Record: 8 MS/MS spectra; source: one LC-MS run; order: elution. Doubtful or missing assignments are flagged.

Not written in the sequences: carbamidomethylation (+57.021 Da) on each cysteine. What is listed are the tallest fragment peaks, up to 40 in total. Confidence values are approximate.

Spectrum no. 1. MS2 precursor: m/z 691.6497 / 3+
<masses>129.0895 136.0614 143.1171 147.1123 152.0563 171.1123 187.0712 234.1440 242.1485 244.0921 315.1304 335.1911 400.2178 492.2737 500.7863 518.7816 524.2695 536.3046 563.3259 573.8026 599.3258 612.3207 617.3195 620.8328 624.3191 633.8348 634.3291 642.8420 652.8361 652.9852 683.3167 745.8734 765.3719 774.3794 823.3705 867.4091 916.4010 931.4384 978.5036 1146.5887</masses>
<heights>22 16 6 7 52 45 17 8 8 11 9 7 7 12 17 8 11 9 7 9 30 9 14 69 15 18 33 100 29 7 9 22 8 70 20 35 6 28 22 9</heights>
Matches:
#1 LGAGEGGEASVS[+79.9663]PEKTSTTSK | 0.99
Identified fragments: 143.1171 is a2+; 147.1123 is y1+; 171.1123 is b2+; 187.0712 is internal GE; 234.1440 is y2+; 242.1485 is b3+; 244.0921 is internal GEG; 315.1304 is internal GAGE; 335.1911 is y3+; 524.2695 is y10-H3PO4++; 573.8026 is y11-H3PO4++; 617.3195 is y12-H3PO4++; 624.3191 is y6+; 652.8361 is y13-H3PO4++; 745.8734 is y15-H3PO4++; 774.3794 is y16-H3PO4++; 823.3705 is y16++; 867.4091 is y18-H3PO4++; 916.4010 is y18++; 931.4384 is y20-H3PO4++; 978.5036 is y9+; 1146.5887 is y11-H3PO4+

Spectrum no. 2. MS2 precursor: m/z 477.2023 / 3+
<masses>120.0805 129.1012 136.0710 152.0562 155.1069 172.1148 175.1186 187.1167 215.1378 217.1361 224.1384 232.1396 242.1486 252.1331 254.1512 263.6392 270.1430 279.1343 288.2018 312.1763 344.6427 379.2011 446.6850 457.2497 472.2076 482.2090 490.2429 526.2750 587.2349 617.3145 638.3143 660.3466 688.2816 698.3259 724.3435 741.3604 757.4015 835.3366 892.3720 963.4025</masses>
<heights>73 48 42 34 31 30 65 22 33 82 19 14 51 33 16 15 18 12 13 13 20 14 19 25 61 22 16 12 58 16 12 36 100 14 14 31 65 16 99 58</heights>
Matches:
#1 VS[+79.9663]SLAGFTDCHR | 0.70
#2 VSS[+79.9663]LAGFTDCHR | 0.25
Positional isomers that this scan does not fully resolve.
Identified fragments, taking the likeliest candidate: 120.0805 is F immonium; 175.1186 is y1+; 242.1486 is internal LAG; 312.1763 is y2+; 344.6427 is y5++; 446.6850 is y7++; 472.2076 is y3+; 482.2090 is y8++; 587.2349 is y4+; 688.2816 is y5+; 835.3366 is y6+; 892.3720 is y7+; 963.4025 is y8+

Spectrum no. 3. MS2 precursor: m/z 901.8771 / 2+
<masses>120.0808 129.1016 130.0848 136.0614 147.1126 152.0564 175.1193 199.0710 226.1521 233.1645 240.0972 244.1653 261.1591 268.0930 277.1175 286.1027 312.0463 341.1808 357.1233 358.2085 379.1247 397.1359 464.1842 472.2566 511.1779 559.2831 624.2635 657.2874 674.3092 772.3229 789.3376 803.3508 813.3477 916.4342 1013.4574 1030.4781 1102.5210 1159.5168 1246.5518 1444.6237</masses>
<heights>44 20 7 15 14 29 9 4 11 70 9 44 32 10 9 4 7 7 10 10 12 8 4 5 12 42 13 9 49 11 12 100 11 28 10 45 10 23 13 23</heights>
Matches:
#1 LFES[+79.9663]SENIEDSNNPK | 0.98
Identified fragments: 120.0808 is F immonium; 129.1016 is y1-H2O+; 130.0848 is y1-NH3+; 147.1126 is y1+; 233.1645 is a2+; 244.1653 is y2+; 261.1591 is b2+; 277.1175 is internal FE; 341.1808 is y3-NH3+; 358.2085 is y3+; 559.2831 is y5+; 657.2874 is y6-NH3+; 674.3092 is y6+; 789.3376 is b7-H3PO4+; 803.3508 is y7+; 916.4342 is y8+; 1013.4574 is y9-NH3+; 1030.4781 is y9+; 1159.5168 is y10+; 1246.5518 is y11+; 1444.6237 is y13-H3PO4+

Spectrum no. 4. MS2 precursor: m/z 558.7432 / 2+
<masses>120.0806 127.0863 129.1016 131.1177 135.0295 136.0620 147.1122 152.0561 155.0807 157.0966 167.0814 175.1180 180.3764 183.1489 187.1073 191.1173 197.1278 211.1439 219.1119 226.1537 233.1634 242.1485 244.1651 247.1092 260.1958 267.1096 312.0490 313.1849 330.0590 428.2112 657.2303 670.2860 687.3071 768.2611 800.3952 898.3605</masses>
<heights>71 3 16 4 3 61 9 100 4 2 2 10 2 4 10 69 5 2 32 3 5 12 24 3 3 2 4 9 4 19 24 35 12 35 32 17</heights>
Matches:
#1 AFLQMDS[+79.9663]PK | 0.99
Identified fragments: 120.0806 is F immonium; 129.1016 is y1-H2O+; 147.1122 is y1+; 191.1173 is a2+; 219.1119 is b2+; 226.1537 is y2-H2O+; 242.1485 is internal LQ; 244.1651 is y2+; 313.1849 is y3-H3PO4+; 428.2112 is y4-H3PO4+; 657.2303 is y5+; 687.3071 is y6-H3PO4+; 768.2611 is y6-NH3+; 800.3952 is y7-H3PO4+; 898.3605 is y7+

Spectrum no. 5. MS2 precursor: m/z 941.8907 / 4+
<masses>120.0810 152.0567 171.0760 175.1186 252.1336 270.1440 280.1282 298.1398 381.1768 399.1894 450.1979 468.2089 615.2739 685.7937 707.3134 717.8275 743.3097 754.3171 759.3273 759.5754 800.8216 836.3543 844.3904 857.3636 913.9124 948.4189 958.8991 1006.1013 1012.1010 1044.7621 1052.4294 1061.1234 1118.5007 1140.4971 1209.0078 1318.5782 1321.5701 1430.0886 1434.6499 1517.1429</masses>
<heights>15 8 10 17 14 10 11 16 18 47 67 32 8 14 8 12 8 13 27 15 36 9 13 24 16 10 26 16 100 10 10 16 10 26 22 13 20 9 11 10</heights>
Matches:
#1 [-17.0265]-QSVTSFPDADAFHHQVHDDDLLS[+79.9663]SSEEECKDR | 0.45
#2 [-17.0265]-QSVTSFPDADAFHHQVHDDDLLSS[+79.9663]SEEECKDR | 0.40
Positional isomers that this scan does not fully resolve.
Identified fragments, taking the likeliest candidate: 120.0810 is F immonium; 171.0760 is a2+; 175.1186 is y1+; 270.1440 is a3+; 280.1282 is b3-H2O+; 298.1398 is b3+; 381.1768 is b4-H2O+; 399.1894 is b4+; 468.2089 is b5-H2O+; 615.2739 is b6-H2O+; 707.3134 is y5+; 717.8275 is y12-H3PO4++; 836.3543 is y6+; 958.8991 is y16-H3PO4++; 1044.7621 is y26+++; 1052.4294 is y8+; 1318.5782 is y22-H3PO4++; 1321.5701 is y11-H3PO4+; 1434.6499 is y12-H3PO4+

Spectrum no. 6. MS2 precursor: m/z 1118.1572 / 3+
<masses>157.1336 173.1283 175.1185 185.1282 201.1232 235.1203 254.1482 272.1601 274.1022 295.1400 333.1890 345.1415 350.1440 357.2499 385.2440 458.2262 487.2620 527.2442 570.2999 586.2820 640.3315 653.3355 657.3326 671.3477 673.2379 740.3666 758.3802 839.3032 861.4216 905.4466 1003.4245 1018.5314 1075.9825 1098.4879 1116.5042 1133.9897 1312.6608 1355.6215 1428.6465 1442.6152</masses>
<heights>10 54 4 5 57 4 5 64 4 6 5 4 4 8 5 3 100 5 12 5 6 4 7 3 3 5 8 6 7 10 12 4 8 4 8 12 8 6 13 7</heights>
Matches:
#1 TVAISDAAQLPHDYCTT[+79.9663]PGGTLFSTT[+79.9663]PGGTR | 0.40
#2 TVAIS[+79.9663]DAAQLPHDYCTTPGGTLFSTT[+79.9663]PGGTR | 0.25
#3 TVAISDAAQLPHDYCT[+79.9663]TPGGTLFSTT[+79.9663]PGGTR | 0.10
#4 TVAISDAAQLPHDY[+79.9663]CTTPGGTLFSTT[+79.9663]PGGTR | 0.10
Positional isomers that this scan does not fully resolve.
Identified fragments, taking the likeliest candidate: 157.1336 is internal AI-CO; 173.1283 is a2+; 175.1185 is y1+; 185.1282 is internal AI; 201.1232 is b2+; 235.1203 is internal PH; 254.1482 is b3-H2O+; 272.1601 is b3+; 274.1022 is internal SDA; 333.1890 is y3+; 345.1415 is internal SDAA; 350.1440 is internal PHD; 357.2499 is a4+; 385.2440 is b4+; 487.2620 is y5+; 570.2999 is y6-H3PO4+; 640.3315 is b7-H2O+; 671.3477 is y7-H3PO4+; 673.2379 is internal PHDYC; 758.3802 is y8-H3PO4+; 905.4466 is y9-H3PO4+; 1003.4245 is y9+; 1018.5314 is y10-H3PO4+; 1098.4879 is y10-H2O+; 1116.5042 is y10+; 1428.6465 is y14+

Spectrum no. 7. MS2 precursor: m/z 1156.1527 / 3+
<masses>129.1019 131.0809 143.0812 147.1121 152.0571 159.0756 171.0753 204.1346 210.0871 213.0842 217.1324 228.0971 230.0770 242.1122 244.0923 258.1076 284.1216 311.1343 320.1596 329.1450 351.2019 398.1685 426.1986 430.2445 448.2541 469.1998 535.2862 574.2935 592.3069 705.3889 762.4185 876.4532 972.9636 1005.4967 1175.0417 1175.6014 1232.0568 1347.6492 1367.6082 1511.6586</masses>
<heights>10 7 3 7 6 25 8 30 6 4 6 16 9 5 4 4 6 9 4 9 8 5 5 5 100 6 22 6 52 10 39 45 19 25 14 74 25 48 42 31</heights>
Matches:
#1 ASSTGTES[+79.9663]SDDFEERDPDLGDGLENGLGSPFGK | 0.35
#2 ASSTGTESS[+79.9663]DDFEERDPDLGDGLENGLGSPFGK | 0.35
#3 ASSTGT[+79.9663]ESSDDFEERDPDLGDGLENGLGSPFGK | 0.15
Positional isomers that this scan does not fully resolve.
Identified fragments, taking the likeliest candidate: 129.1019 is y1-H2O+; 131.0809 is a2+; 147.1121 is y1+; 159.0756 is b2+; 204.1346 is y2+; 213.0842 is internal DP; 228.0971 is b3-H2O+; 230.0770 is internal GDG; 242.1122 is internal GSP; 244.0923 is internal EN; 329.1450 is b4-H2O+; 351.2019 is y3+; 430.2445 is y4-H2O+; 448.2541 is y4+; 535.2862 is y5+; 574.2935 is y6-H2O+; 592.3069 is y6+; 705.3889 is y7+; 762.4185 is y8+; 876.4532 is y9+; 1005.4967 is y10+; 1175.0417 is y22++; 1175.6014 is y12+; 1347.6492 is y14+; 1511.6586 is y29-H3PO4++

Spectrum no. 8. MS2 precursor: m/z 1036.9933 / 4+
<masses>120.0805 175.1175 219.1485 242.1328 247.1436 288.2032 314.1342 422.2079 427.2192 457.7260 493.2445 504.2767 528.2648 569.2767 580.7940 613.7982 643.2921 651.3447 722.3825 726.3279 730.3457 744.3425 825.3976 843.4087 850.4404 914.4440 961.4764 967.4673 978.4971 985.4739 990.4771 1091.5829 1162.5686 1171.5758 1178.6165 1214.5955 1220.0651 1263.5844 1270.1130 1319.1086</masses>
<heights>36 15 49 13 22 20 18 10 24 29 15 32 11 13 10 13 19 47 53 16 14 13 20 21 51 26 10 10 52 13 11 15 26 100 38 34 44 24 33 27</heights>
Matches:
#1 VFPSEITDTVAASTAQSPGMNLSHSAS[+79.9663]SLSLQQAFSELR | 0.25
#2 VFPSEITDTVAASTAQSPGMNLSHS[+79.9663]ASSLSLQQAFSELR | 0.20
#3 VFPSEITDTVAASTAQSPGMNLS[+79.9663]HSASSLSLQQAFSELR | 0.20
#4 VFPSEITDTVAASTAQSPGMNLSHSASS[+79.9663]LSLQQAFSELR | 0.15
Positional isomers that this scan does not fully resolve.
Identified fragments, taking the likeliest candidate: 120.0805 is F immonium; 175.1175 is y1+; 219.1485 is a2+; 247.1436 is b2+; 288.2032 is y2+; 314.1342 is internal PSE; 427.2192 is internal PSEI; 504.2767 is y4+; 528.2648 is internal PSEIT; 643.2921 is internal PSEITD; 651.3447 is y5+; 722.3825 is y6+; 850.4404 is y7+; 961.4764 is y8-NH3+; 978.4971 is y8+; 990.4771 is b9+; 1091.5829 is y9+; 1171.5758 is y22-H3PO4++; 1178.6165 is y10+; 1319.1086 is y24-H2O++

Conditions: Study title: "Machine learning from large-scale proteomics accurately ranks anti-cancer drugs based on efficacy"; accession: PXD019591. The biological material was derived from Homo sapiens. Recorded for this sample: material: cancer cell line. Digestion was done with trypsin. Instrument: Q Exactive Plus.